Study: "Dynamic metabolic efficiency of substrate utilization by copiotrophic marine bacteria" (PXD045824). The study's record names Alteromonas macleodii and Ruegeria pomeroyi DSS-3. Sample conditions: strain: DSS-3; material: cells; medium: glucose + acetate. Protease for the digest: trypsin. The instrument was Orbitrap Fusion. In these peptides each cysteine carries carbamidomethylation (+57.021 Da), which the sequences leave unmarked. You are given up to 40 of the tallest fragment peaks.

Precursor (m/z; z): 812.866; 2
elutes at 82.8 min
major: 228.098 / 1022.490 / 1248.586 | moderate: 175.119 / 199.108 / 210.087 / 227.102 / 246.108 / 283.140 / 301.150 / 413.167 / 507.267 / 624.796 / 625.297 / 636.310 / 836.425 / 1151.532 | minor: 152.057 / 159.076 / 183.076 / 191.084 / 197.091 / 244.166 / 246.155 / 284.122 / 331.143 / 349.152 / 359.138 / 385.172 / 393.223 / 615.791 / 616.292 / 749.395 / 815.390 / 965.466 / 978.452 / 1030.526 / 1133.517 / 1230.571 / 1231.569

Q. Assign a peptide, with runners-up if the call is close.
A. ASSMPEGESLENFAR
Reliability: very strong
Lower-ranked matches: n/a

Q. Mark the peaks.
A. 159.08: b2; 175.12: y1; 199.11: internal PE-CO; 227.10: internal PE; 228.10: b3-H2O; 246.11: b3; 246.16: y2; 284.12: internal PEG; 359.14: b4-H2O; 393.22: y3; 413.17: internal PEGE; 507.27: y4; 615.79: y11-H2O(2+); 616.29: y11-H2O(2+) 13C; 624.80: y11(2+); 625.30: y11(2+) 13C; 636.31: y5; 749.40: y6; 836.43: y7; 965.47: y8; 1022.49: y9; 1133.52: y10-H2O; 1151.53: y10; 1230.57: y11-H2O; 1231.57: y11-NH3; 1248.59: y11

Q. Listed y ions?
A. y1, y2, y3, y4, y5, y6, y7, y8, y9, y10 and y11.

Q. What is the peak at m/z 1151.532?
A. It is y10 at m/z 1151.532: the last 10 residues (EGESLENFAR), charge 1+.